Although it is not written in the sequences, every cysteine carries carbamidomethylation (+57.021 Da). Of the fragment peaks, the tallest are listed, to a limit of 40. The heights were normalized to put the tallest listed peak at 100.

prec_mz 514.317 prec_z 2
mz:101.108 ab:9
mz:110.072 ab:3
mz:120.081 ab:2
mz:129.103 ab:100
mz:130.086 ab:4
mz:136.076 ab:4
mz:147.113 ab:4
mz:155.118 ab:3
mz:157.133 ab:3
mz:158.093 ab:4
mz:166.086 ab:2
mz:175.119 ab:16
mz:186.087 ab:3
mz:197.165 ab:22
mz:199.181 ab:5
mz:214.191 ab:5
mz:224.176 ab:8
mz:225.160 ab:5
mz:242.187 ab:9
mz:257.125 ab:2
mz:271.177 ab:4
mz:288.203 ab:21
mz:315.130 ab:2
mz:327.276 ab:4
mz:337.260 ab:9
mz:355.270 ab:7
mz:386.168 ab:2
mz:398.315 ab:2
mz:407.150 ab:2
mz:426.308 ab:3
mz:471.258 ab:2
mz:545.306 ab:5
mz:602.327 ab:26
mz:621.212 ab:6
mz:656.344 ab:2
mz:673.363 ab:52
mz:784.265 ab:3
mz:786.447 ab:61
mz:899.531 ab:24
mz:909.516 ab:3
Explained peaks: 101.11 -> a1; 158.09 -> y1-NH3; 175.12 -> y1; 186.09 -> int. AGG; 214.19 -> a2; 224.18 -> b2-H2O; 225.16 -> b2-NH3; 242.19 -> b2; 257.13 -> int. AGGA; 271.18 -> y2-NH3; 288.20 -> y2; 315.13 -> int. GGAE; 327.28 -> a3; 337.26 -> b3-H2O; 355.27 -> b3; 398.32 -> a4; 426.31 -> b4; 471.26 -> y4-NH3; 545.31 -> y5; 602.33 -> y6; 673.36 -> y7; 786.45 -> y8; 899.53 -> y9
Best match: KLIAGGAELR (confidence 99%)
Modified residues: none | Chemical formula: C45H82N14O13 | Calculated monoisotopic mass: 1026.6186 Da | Share of listed intensity explained: 62% | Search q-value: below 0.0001 | Source protein: ABC transporter, substrate-binding protein, family 7 (L490_4178, A0ABR4RIB3) | Species: Bordetella bronchiseptica | Precursor neutral mass: 1026.619 Da | Stretches of unproven order: G6-E8

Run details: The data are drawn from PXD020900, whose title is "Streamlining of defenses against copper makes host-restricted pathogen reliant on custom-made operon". The sample is from Bordetella bronchiseptica. Recorded for this sample: material: cells; medium: Stainer-Scholte medium. Protease for the digest: trypsin. The measurements were made on Q Exactive.